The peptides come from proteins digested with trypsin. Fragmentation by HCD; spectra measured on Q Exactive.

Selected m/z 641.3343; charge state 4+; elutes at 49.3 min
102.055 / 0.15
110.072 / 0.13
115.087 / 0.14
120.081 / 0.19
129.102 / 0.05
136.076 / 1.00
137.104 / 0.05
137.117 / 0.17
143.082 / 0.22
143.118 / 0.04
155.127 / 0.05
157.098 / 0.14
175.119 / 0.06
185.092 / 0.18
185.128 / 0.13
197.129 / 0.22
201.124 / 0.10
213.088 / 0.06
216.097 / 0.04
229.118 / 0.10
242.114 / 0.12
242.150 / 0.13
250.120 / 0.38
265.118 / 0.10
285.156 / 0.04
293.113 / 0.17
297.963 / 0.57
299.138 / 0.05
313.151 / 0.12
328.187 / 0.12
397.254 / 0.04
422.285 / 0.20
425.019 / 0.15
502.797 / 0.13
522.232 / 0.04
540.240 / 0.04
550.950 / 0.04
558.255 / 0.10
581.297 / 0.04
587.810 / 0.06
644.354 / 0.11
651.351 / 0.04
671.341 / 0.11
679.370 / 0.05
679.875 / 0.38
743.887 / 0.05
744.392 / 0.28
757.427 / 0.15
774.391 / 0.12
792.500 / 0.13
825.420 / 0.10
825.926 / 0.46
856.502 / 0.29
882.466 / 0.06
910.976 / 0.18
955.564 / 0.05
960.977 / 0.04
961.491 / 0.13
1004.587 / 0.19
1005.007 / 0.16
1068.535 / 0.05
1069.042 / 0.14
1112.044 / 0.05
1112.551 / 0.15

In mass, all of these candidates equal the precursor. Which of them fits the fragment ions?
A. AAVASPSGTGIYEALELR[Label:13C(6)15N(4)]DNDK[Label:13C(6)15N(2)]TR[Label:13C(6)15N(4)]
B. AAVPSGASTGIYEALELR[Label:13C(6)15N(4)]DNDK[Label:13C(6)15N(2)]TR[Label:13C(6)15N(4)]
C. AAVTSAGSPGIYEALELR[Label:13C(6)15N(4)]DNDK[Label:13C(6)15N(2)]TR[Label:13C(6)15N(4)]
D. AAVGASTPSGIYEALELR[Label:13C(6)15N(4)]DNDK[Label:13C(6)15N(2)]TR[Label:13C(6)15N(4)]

B, sequence AAVPSGASTGIYEALELR[Label:13C(6)15N(4)]DNDK[Label:13C(6)15N(2)]TR[Label:13C(6)15N(4)].

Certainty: near certain
Peak identities:
- 102.055: imm. E
- 115.087: a2
- 136.076: imm. Y
- 143.082: b2
- 157.098: internal-PS-CO
- 185.092: internal-PS
- 185.128: y1
- 197.129: internal-VP
- 216.097: internal-SGA
- 242.114: internal-PSG
- 242.150: b3
- 265.118: internal-YE-CO
- 293.113: internal-YE
- 313.151: internal-PSGA
- 422.285: y3
- 550.950: y13(3+)
- 587.810: y9(2+)
- 644.354: y10(2+)
- 651.351: y5
- 679.875: y11(2+)
- 744.392: y12(2+)
- 774.391: y21(3+)
- 825.926: y13(2+)
- 882.466: y14(2+)
- 910.976: y15(2+)
- 961.491: y16(2+)
- 1005.007: y17(2+)
- 1069.042: y19(2+)
- 1112.551: y20(2+)